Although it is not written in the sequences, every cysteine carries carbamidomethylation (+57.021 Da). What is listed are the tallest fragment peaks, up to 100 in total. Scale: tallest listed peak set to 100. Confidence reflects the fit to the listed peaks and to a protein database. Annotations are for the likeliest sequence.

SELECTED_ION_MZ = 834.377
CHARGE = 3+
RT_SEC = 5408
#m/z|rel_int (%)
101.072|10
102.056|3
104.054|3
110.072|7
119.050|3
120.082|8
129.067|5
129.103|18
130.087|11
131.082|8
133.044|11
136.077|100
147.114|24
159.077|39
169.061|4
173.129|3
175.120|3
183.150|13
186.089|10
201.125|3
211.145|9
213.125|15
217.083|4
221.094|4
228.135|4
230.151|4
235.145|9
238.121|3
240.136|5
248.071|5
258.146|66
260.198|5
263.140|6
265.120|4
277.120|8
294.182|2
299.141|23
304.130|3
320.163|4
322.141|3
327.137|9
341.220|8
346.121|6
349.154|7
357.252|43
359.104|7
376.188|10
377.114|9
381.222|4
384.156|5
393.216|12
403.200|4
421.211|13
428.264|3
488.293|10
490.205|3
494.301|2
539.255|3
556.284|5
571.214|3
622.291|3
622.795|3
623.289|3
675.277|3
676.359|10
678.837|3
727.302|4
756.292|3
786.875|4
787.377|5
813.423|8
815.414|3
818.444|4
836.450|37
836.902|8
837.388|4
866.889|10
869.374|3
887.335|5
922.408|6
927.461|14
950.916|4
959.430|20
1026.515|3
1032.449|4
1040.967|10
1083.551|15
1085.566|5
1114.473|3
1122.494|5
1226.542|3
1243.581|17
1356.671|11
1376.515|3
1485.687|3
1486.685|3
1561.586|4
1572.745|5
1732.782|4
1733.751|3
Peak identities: {"y1": 147.114, "y2": 260.198, "y3": 357.252, "y4": 488.293, "y6": 676.359, "y7": 813.423, "y8": 927.461, "y10": 1083.551, "y11": 1243.581, "y11++": 622.291, "y12": 1356.671, "y12++": 678.837, "y14": 1572.745, "y14++": 786.875, "y15": 1732.782, "y15++": 866.889, "y17++": 959.430, "y18++": 1040.967, "y19++": 1122.494, "b2": 159.077, "b3": 258.146, "b4": 421.211, "y1-H2O": 129.103, "y1-NH3": 130.087, "y16-NH3++": 922.408, "y17-NH3++": 950.916, "y18-NH3++": 1032.449, "b3-H2O": 240.136, "b4-H2O": 403.200, "b6-H2O": 623.289, "a2": 131.082, "a3": 230.151, "a4": 393.216, "internal PI-CO": 183.150, "internal GQ": 186.089, "internal PI": 211.145, "internal SE": 217.083, "internal YG": 221.094, "internal VY-CO": 235.145, "internal CS": 248.071, "internal VY": 263.140, "internal YY-CO": 299.141, "internal GVY": 320.163, "internal YY": 327.137, "internal GQC": 346.121, "internal YGQ": 349.154, "internal CSE-H2O": 359.104, "internal CSE": 377.114, "internal YYG": 384.156, "Q immonium": 101.072, "E immonium": 102.056, "M immonium": 104.054, "H immonium": 110.072, "C(cam) immonium": 133.044, "Y immonium": 136.077, "y11++ 13C": 622.795, "y14++ 13C": 787.377}
Best match: TGVYYGQCSELCGVNHGMMPIK
Chance of being right: 0.99
Other candidates: none
Modified residues: only the fixed ones
Chemical formula: C106H165N29O33S4
Calculated monoisotopic mass: 2500.1007 Da
Matched intensity: 77%
Bonds covered: 16 of 21
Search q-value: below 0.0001
Measured neutral mass: 2500.109 Da

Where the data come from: Source organism: Candida albicans. Conditions of this sample: material: isolated mitochondria; extract: FASP trypsin digest. Digested with trypsin. Note that the data were acquired on LTQ Orbitrap Elite with HCD fragmentation.